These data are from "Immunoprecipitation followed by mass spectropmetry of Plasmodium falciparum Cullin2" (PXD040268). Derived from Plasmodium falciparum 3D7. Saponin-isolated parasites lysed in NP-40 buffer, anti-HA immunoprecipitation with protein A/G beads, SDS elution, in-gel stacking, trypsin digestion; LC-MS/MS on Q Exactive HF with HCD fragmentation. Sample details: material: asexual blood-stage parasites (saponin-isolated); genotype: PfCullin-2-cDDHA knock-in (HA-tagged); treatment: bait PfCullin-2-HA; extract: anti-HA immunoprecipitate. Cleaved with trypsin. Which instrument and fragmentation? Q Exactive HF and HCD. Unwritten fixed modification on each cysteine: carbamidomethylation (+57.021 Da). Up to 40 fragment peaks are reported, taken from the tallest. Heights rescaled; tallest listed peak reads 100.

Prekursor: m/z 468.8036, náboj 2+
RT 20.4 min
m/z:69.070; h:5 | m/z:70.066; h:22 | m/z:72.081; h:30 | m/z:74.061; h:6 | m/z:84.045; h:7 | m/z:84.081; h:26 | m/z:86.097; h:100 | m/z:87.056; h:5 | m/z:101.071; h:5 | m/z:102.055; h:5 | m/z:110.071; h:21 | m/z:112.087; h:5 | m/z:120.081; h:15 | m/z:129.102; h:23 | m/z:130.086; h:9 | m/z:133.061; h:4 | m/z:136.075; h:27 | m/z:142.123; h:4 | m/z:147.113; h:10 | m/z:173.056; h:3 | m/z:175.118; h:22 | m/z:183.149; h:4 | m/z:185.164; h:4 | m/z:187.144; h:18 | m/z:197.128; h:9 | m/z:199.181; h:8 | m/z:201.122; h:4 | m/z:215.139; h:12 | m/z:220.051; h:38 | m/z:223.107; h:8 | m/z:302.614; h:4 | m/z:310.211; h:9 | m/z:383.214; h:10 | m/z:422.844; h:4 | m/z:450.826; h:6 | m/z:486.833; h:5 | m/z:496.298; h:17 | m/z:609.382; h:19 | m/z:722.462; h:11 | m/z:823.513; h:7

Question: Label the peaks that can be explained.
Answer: 74.061 [T immonium], 86.097 [L/I immonium], 110.071 [H immonium], 112.087 [R-NH3 immonium], 175.118 [y1], 187.144 [a2], 197.128 [b2-H2O], 215.139 [b2], 310.211 [b3-H2O], 383.214 [y3], 496.298 [y4], 609.382 [y5], 722.462 [y6], 823.513 [y7]

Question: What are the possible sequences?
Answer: ITIIIAHR
Confidence in the match: 0.99

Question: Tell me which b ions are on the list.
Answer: b2.